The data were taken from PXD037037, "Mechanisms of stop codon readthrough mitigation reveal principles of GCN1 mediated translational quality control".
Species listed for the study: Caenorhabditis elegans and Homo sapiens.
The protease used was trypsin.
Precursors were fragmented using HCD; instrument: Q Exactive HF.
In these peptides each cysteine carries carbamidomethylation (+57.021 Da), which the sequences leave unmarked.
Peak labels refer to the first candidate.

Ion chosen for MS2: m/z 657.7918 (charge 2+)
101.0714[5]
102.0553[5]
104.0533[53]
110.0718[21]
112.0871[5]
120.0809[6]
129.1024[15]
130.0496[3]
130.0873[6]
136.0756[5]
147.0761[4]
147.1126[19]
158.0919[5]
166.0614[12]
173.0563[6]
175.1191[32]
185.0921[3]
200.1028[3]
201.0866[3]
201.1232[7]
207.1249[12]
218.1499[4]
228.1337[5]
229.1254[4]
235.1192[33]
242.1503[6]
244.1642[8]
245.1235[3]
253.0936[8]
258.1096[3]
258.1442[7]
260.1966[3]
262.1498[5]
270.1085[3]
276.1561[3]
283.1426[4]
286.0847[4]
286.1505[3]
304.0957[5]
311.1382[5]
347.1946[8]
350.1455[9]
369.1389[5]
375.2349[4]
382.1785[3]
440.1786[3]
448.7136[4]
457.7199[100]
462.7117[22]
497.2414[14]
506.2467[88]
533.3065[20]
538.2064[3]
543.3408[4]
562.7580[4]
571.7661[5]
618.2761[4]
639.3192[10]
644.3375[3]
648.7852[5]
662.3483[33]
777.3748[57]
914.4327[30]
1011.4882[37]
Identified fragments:
102.0553: imm E
104.0533: imm M
110.0718: imm H
112.0871: imm R-NH3
158.0919: y1-NH3
173.0563: b2
175.1191: y1
201.1232: internal-LS
207.1249: internal-PH-CO
235.1192: internal-PH
245.1235: y2-NH3
253.0936: internal-HD
262.1498: y2
286.0847: b3-H2O
304.0957: b3
350.1455: internal-PHD
375.2349: y3
448.7136: y8-H2O++
457.7199: y8++
497.2414: y9-H2O++
506.2467: y9++
533.3065: y5
538.2064: b5
562.7580: y10-H2O++
571.7661: y10++
644.3375: y6-H2O
648.7852: precursor-H2O++
662.3483: y6
777.3748: y7
914.4327: y8
1011.4882: y9
Plausible peptides:
1. GDMPHDEGTLSR - 99%
Mods: none | Monoisotopic mass: 1313.5670 Da | Precursor error: +1.5 ppm | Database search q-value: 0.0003 | From protein: Calponin-like protein OV9M (clik-1, Q23050) | Protein positions: 275-286 | Protein's organism: Caenorhabditis elegans | Order not shown by the fragments: G1-D2, G8-T9